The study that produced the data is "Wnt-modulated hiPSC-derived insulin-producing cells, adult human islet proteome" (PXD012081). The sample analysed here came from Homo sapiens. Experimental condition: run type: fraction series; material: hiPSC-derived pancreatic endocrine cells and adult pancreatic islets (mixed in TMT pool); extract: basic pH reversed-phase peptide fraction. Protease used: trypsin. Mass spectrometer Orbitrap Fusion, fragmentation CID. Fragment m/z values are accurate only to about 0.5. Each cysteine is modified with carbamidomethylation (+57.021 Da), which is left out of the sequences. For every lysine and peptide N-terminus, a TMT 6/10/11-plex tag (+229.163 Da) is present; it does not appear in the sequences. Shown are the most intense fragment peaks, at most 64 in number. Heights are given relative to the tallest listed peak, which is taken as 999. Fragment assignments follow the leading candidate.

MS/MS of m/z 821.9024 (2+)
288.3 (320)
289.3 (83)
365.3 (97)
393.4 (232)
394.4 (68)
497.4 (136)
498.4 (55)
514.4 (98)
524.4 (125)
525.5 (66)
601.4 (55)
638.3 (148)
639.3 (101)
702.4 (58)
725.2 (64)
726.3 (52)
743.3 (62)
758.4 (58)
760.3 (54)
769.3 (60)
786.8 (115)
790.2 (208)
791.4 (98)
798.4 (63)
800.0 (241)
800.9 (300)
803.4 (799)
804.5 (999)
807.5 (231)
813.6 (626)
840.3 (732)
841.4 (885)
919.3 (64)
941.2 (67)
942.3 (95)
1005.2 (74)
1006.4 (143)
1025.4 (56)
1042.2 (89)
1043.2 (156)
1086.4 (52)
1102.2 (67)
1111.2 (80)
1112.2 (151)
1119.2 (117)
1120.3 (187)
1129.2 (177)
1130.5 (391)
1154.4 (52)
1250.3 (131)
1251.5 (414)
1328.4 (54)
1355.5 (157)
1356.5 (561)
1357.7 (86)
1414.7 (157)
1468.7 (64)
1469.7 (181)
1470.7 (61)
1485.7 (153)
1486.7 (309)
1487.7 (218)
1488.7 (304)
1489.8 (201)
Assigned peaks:
y2	288.3
y4	514.4
y5	601.4
y6	702.4
y7	803.4
y10	1119.2
y11	1250.3
b2	524.4
b3	638.3
b4	725.2
b5	840.3
b6	941.2
b7	1042.2
b8	1129.2
b10	1355.5
b11	1468.7
b7-NH3	1025.4
a1	365.3
b1 or y7-H2O^2	393.4
Match: YMNSDTTSPELR
Assignment confidence: 99%
Elemental formula: C66[13C]4H112N17[15N]O25S
Theoretical neutral mass: 1641.7871 Da
Share of listed intensity explained: 29%
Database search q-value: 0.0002
Order not shown by the fragments: P9-E10